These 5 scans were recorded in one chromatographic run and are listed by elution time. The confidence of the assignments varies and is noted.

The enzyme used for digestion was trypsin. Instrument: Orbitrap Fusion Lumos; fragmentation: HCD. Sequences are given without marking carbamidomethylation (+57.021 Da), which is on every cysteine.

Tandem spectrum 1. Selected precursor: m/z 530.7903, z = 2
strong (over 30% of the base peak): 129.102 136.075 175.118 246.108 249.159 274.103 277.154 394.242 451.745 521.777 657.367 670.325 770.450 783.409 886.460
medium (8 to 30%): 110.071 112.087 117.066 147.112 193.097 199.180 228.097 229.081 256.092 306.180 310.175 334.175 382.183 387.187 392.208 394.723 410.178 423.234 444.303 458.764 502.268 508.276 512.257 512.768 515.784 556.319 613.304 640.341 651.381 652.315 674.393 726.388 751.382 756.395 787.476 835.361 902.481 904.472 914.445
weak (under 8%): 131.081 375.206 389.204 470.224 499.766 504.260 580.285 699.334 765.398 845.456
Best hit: KTEEELRR
Confidence in the match: likely
Other contenders: n/a
Annotation: 112.087 = R-NH3 immonium, 175.118 = y1+, 444.303 = y3+, 470.224 = b4-H2O+, 521.777 = precursor-H2O++, 556.319 = y4-NH3+, 886.460 = b7+

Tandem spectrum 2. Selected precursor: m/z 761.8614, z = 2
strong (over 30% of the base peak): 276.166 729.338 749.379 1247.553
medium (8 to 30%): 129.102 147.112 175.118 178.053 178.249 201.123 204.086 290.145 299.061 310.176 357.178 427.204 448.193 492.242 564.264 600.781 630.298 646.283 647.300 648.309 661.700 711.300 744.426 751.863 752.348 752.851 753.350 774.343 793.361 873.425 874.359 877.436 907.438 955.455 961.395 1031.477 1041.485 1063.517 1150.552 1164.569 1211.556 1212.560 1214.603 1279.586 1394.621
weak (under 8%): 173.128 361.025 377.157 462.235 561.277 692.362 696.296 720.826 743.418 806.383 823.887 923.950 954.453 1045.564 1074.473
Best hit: KDESWQGTVTDTR
Confidence in the match: near certain
Other contenders: n/a
Annotation: 175.118 = y1+, 276.166 = y2+, 492.242 = y4+, 646.283 = b5+, 692.362 = y6+, 749.379 = y7+, 752.851 = precursor-H2O++, 753.350 = precursor-NH3++, 774.343 = b6+, 877.436 = y8+, 1031.477 = b9+, 1063.517 = y9+, 1150.552 = y10+, 1247.553 = b11+, 1279.586 = y11+, 1394.621 = y12+

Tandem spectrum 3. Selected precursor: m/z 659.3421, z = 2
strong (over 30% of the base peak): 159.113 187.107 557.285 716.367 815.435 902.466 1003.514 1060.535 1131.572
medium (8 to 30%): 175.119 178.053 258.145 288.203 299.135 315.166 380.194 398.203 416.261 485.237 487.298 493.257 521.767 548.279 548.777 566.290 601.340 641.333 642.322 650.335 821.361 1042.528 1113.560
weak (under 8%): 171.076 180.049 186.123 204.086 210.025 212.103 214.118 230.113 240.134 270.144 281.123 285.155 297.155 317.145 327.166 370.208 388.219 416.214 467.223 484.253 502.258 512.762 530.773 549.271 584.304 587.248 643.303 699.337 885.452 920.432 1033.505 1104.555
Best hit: SVAGTSVDNAQLR
Confidence in the match: near certain
Other contenders: n/a
Annotation: 159.113 = a2+, 175.119 = y1+, 187.107 = b2+, 212.103 = internal AGT-H2O, 230.113 = internal AGT, 240.134 = b3-H2O+, 258.145 = b3+, 288.203 = y2+, 297.155 = b4-H2O+, 315.166 = b4+, 317.145 = internal AGTS, 388.219 = a5+, 398.203 = b5-H2O+, 416.214 = b5+, 416.261 = y3+, 485.237 = b6-H2O+, 487.298 = y4+, 493.257 = y9-H2O++, 502.258 = y9++, 521.767 = y10-H2O++, 530.773 = y10++, 557.285 = y11-H2O++, 566.290 = y11++, 584.304 = b7-H2O+, 601.340 = y5+, 650.335 = precursor-H2O++, 716.367 = y6+, 815.435 = y7+, 902.466 = y8+, 1003.514 = y9+, 1042.528 = y10-H2O+, 1060.535 = y10+, 1113.560 = y11-H2O+, 1131.572 = y11+

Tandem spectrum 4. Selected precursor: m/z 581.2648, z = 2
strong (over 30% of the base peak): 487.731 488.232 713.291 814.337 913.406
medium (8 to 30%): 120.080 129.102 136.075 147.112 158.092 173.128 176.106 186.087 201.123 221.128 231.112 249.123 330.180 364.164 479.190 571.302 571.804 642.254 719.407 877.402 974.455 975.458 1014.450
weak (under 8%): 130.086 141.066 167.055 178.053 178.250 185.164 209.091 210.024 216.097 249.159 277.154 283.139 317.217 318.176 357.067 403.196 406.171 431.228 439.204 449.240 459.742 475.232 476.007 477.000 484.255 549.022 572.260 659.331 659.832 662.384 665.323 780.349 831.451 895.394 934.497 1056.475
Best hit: FTVTAYDCGK
Confidence in the match: near certain
Other contenders: n/a
Annotation: 120.080 = F immonium, 129.102 = y1-H2O+, 130.086 = y1-NH3+, 136.075 = Y immonium, 147.112 = y1+, 173.128 = internal TV-CO, 201.123 = internal TV, 221.128 = a2+, 231.112 = b2-H2O+, 249.123 = b2+, 330.180 = b3-H2O+, 364.164 = y3+, 431.228 = b4-H2O+, 449.240 = b4+, 479.190 = y4+, 572.260 = precursor-H2O++, 642.254 = y5+, 665.323 = b6-H2O+, 713.291 = y6+, 780.349 = b7-H2O+, 814.337 = y7+, 895.394 = y8-H2O+, 913.406 = y8+, 1014.450 = y9+

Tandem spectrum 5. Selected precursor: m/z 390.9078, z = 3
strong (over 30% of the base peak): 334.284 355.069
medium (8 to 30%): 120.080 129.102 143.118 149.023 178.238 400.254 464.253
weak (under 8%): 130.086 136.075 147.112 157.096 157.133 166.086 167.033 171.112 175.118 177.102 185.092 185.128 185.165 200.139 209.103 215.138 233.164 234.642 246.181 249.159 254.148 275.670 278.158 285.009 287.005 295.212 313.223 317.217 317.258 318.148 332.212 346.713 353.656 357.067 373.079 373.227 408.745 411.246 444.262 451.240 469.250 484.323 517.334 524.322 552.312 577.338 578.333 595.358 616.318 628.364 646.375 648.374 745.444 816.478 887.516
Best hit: AVIAAVEELKK
Confidence in the match: very likely
Other contenders: n/a
Annotation: 129.102 = y1-H2O+, 130.086 = y1-NH3+, 143.118 = a2+, 147.112 = y1+, 171.112 = b2+, 373.227 = y6++, 408.745 = y7++, 444.262 = y8++, 517.334 = y4+, 628.364 = y5-H2O+, 646.375 = y5+, 745.444 = y6+, 816.478 = y7+, 887.516 = y8+